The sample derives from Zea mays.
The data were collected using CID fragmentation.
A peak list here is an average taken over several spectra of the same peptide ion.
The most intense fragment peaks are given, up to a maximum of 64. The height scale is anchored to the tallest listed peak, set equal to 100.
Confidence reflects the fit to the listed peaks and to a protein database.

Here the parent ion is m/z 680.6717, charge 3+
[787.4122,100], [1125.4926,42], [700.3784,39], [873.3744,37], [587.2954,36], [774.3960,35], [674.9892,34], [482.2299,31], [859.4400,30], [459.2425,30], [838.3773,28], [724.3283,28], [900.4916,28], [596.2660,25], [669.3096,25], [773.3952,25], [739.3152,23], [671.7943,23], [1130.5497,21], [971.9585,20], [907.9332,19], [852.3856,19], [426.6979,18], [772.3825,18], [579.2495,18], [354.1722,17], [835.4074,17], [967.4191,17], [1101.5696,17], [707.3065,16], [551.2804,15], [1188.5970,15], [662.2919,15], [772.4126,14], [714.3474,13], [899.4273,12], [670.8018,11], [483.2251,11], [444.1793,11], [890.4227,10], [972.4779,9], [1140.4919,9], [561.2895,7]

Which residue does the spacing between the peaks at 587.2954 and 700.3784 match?
Gap: 113.0830 | Match: leucine or isoleucine (L/I) | Residue mass: 113.0841

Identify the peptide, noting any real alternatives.
PQQQNQQSSNLSLQHFR [high, 99%]

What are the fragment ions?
{"y3": 459.2425, "y4": 587.2954, "y5": 700.3784, "y6": 787.4122, "y7": 900.4916, "y9": 1101.5696, "y9(2+)": 551.2804, "y10": 1188.5970, "y15(2+)": 907.9332, "y16(2+)": 971.9585, "b3": 354.1722, "b4": 482.2299, "b5": 596.2660, "b6": 724.3283, "b7": 852.3856, "b10": 1140.4919, "y12-NH3(2+)": 714.3474, "y14-NH3(2+)": 835.4074, "y15-NH3(2+)": 899.4273, "b5-NH3": 579.2495, "b6-NH3": 707.3065, "precursor-NH3(3+)": 674.9892, "b4 13C": 483.2251}

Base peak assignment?
The signal at m/z 787.4122 is annotated y6: the last 6 residues (SLQHFR), charge 1+.

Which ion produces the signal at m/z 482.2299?
m/z 482.2299 represents b4, namely the first 4 residues (PQQQ), charge 1+.

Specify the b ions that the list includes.
b3, b4, b5, b6, b7 and b10.

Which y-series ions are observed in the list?
y3, y4, y5, y6, y7, y9, y10, y15 and y16.